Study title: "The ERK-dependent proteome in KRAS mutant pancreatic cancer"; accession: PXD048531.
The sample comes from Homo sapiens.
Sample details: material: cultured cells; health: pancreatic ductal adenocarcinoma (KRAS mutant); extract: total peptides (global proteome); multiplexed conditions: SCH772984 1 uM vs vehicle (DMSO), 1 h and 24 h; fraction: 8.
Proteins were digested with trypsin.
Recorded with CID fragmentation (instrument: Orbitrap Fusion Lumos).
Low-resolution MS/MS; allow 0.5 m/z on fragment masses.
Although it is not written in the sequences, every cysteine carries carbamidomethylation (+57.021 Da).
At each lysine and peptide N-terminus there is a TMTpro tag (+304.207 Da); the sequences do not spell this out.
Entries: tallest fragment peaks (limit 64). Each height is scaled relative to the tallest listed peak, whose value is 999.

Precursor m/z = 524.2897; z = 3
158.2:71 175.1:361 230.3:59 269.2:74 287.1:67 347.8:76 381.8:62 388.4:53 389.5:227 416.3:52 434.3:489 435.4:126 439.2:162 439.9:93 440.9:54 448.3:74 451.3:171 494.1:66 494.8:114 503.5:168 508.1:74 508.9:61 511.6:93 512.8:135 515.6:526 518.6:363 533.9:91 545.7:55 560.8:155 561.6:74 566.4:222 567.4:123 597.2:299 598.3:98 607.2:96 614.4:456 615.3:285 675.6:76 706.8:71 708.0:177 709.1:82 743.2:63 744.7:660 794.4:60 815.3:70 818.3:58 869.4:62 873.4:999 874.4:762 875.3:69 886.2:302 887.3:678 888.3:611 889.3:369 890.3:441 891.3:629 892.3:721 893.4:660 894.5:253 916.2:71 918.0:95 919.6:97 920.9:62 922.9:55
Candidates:
1. ELQDSQDK (highly likely, 90%)
Modified residues: only the fixed ones | Formula: C54[13C]14H113N13[15N]4O24 | Calculated mass: 1569.8495 Da | Precursor mass error: -1.4 ppm | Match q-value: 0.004 | From protein: Citron Rho-interacting kinase (CIT, O14578) | Taxon: Homo sapiens | Observed mass: 1569.847 Da | Order taken from the database: D4-S5
Ion assignments: 451.3: y1, 566.4: y2, 347.8: y3 2+, 512.8: y6 2+, 434.3: b1, 675.6: b3, 439.2: b5 2+, 503.5: b6 2+, 518.6: precursor-H2O 3+, 435.4: b1 M+1